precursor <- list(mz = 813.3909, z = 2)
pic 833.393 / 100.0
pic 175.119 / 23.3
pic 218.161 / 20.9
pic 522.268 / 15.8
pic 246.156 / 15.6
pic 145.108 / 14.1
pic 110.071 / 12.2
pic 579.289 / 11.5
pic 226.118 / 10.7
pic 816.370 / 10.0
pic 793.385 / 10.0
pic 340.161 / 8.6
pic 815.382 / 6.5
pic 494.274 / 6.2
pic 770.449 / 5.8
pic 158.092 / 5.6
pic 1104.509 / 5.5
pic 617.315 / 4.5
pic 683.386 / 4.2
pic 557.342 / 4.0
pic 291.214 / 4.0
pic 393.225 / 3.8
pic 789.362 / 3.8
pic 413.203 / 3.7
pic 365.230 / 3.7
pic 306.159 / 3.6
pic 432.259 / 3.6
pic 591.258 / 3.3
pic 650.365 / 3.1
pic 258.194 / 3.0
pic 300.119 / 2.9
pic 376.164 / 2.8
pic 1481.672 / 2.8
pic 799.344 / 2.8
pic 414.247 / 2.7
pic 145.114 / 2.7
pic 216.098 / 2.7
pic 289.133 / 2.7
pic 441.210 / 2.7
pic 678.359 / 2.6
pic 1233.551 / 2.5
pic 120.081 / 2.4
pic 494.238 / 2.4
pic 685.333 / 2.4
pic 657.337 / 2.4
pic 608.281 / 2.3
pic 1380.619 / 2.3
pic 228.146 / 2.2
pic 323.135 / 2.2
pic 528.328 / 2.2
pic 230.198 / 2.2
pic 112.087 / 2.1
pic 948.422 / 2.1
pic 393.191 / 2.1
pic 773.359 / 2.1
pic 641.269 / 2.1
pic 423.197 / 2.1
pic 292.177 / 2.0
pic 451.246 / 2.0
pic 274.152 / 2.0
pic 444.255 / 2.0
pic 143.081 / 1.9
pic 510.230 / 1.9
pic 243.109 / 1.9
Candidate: [+144.1021]-TFEGVDPQNTSMR (prob. 0.99)
Elemental formula: C65[13C]3H108N19[15N]O24S
Mass error: +2.2 ppm
Share of listed intensity explained: 77%
Protein match: Rab GDP dissociation inhibitor alpha (Gdi1, P50396)
Location: 157-169
Neutral mass: 1624.767 Da
Identified fragments: {"R-17 immonium": 112.09, "F immonium": 120.08, "intact tag": 145.11, "y1-17": 158.09, "y1": 175.12, "int NT": 216.10, "a1": 218.16, "int PQ": 226.12, "int QN": 243.11, "b1": 246.16, "y2-17": 289.13, "y2": 306.16, "int PQN": 340.16, "a2": 365.23, "y3-17": 376.16, "y3": 393.19, "b2": 393.23, "int PQNT": 441.21, "y4": 494.24, "a3": 494.27, "b3": 522.27, "b4": 579.29, "y5-17": 591.26, "y5": 608.28, "a5": 650.37, "b5": 678.36, "b6": 793.39, "y7-18": 815.38, "y7-17": 816.37, "y7": 833.39, "y8": 948.42, "y10": 1104.51, "y11": 1233.55, "y12": 1380.62}

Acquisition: The sample was obtained from Mus musculus. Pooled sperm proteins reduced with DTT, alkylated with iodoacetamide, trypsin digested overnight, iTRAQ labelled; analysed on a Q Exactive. The sample: material: sperm; itraq mix: Cmtm4 knockout and wild type. Protein cleavage by trypsin. These spectra were measured on Q Exactive.